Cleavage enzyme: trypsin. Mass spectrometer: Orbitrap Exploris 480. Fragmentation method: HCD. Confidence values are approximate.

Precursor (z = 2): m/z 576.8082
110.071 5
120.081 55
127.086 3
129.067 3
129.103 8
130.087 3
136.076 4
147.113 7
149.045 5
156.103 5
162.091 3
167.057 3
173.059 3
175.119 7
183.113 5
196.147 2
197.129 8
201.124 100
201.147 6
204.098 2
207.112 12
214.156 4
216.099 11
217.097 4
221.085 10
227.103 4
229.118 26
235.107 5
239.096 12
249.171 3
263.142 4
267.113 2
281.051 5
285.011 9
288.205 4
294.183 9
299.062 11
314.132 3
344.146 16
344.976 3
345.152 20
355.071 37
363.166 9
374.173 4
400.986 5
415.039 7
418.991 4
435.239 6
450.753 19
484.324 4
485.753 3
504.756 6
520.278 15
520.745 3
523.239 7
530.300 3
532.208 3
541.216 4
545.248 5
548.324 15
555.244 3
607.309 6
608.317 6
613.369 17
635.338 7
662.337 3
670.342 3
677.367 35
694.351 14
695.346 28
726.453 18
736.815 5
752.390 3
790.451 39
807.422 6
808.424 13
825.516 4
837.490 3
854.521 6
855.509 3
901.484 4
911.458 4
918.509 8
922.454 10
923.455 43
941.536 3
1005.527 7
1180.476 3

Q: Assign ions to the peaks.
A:
ion	m/z
F immonium	120.081
y1	175.119
a2	207.112
b2-H2O	217.097
b2	235.107
y2	288.205
b3-H2O	345.152
b3	363.166
y3	435.239
y7-H2O++	450.753
y4-CH4SO	484.324
y4	548.324
y5-CH4SO	613.369
y5	677.367
y6-CH4SO	726.453
y6	790.451
y7-NH3	901.484
y7	918.509
y8-CH4SO	941.536

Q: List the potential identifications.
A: FSQIELM[Oxidation]LR [0.99]
Looks chimeric with: DIDISSPEFK [z=2] - y1 147.113, b2 229.118, y2 294.183, b3 344.146, y4 520.278, y5 607.309, y7 807.422, y8 922.454